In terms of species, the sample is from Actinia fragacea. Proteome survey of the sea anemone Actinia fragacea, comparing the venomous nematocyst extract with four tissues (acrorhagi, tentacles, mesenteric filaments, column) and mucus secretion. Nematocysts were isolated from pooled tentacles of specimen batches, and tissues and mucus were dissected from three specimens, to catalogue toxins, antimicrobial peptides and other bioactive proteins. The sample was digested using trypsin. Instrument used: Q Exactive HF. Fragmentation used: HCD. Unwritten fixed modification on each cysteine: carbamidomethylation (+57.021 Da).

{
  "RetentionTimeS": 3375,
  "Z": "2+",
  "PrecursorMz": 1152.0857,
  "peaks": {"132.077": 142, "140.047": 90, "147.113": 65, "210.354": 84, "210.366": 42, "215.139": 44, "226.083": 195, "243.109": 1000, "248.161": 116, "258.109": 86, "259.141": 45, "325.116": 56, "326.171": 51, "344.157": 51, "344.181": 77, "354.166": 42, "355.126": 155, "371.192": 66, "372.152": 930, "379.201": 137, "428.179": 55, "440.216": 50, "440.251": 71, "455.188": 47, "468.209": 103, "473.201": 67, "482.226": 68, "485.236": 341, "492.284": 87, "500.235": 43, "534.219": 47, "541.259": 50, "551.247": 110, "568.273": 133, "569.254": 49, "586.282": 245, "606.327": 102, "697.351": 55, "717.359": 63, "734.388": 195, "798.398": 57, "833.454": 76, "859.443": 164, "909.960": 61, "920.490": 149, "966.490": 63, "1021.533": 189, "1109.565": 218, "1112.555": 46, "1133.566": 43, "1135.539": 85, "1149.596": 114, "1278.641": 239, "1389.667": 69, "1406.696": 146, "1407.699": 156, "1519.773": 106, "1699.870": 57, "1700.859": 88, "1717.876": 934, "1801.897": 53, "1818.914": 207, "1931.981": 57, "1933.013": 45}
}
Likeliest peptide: NQELTPTLQEQTSVQNLMTK
Match probability: 0.99
Elemental formula: C96H163N27O36S
Explained intensity: 81%
Backbone bonds with an ion: 17 of 19
Source protein: Interleukin enhancer-binding factor 2 homolog (LOC116308318, A0A6P8J4K0)
Measured neutral mass: 2302.157 Da
Order not fixed by the main ion series: N1-Q2, P6-T7
Fragment matches: 243.109 (b2), 1717.876 (y15), 372.152 (b3), 485.236 (b4), 586.282 (b5), 1278.641 (y11), 1818.914 (y16), 226.083 (b2-17), 734.388 (y6), 1021.533 (y9), 859.443 (y15^2+), 1407.699 (y12 M+1), 355.126 (b3-17), 920.490 (y8), 1406.696 (y12), 379.201 (y3), 568.273 (b5-18), 248.161 (y2), 1149.596 (y10), 1519.773 (y13), 468.209 (b4-17), 606.327 (y5), 1700.859 (y15-17), 492.284 (y4), 258.109 (int QE), 344.181 (int ELT), 833.454 (y7), 440.251 (int PTLQ), 1389.667 (y12-17), 371.192 (int QEL), 147.113 (y1), 717.359 (y6-17), 909.960 (y16^2+), 1699.870 (y15-18), 697.351 (int PTLQEQ), 1801.897 (y16-17), 344.157 (a3), 326.171 (int ELT-18), 569.254 (b5-17), 215.139 (int LT)